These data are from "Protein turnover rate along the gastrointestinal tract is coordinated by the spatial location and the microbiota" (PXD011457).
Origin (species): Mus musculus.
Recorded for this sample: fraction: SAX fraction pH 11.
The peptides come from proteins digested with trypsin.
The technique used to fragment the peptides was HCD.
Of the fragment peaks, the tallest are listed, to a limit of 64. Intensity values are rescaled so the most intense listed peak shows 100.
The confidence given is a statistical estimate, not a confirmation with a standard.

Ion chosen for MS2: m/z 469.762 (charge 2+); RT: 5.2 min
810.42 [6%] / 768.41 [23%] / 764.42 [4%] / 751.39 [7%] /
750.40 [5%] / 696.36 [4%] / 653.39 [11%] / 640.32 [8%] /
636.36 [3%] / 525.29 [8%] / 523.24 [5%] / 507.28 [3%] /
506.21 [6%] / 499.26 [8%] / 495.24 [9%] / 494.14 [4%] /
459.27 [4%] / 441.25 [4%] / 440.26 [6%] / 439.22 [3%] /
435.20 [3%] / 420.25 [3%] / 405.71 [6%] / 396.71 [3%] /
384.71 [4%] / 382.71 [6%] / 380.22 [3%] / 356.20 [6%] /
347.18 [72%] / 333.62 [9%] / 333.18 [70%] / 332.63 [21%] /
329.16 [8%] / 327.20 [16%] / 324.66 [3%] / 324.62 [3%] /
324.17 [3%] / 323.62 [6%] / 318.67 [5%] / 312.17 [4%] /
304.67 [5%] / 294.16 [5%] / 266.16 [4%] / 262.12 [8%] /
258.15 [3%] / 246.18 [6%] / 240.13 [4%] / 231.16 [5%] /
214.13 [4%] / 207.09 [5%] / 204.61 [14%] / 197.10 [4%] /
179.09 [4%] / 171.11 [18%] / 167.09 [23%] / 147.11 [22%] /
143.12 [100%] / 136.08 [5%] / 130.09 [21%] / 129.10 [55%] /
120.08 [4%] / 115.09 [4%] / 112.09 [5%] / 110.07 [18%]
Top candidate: GLDGRH(cam)VK (0.90)
PTMs: carbamidomethylation on H6
Elemental formula: C39H67N15O12
Calculated mass: 937.5094 Da
Explained intensity: 60%
Backbone bonds with an ion: 6 of 7
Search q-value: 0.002
Protein match: Retinol-binding protein 2 (Rbp2, Q08652)
What each peak is:
147.11 y1
246.18 y2
440.26 y3
653.39 y5
327.20 y5²⁺
768.41 y6
384.71 y6²⁺
441.25 y7²⁺
171.11 b2
499.26 b5
347.18 b6²⁺
396.71 b7²⁺
129.10 y1-H2O
130.09 y1-NH3
636.36 y5-NH3
750.40 y6-H2O
751.39 y6-NH3
143.12 a2
258.15 a3
214.13 GR internal
266.16 H(cam)V-CO internal
294.16 H(cam)V internal
329.16 DGR internal
507.28 GRH(cam)V internal
523.24 DGRH(cam) internal
110.07 imm. H
112.09 imm. R-NH3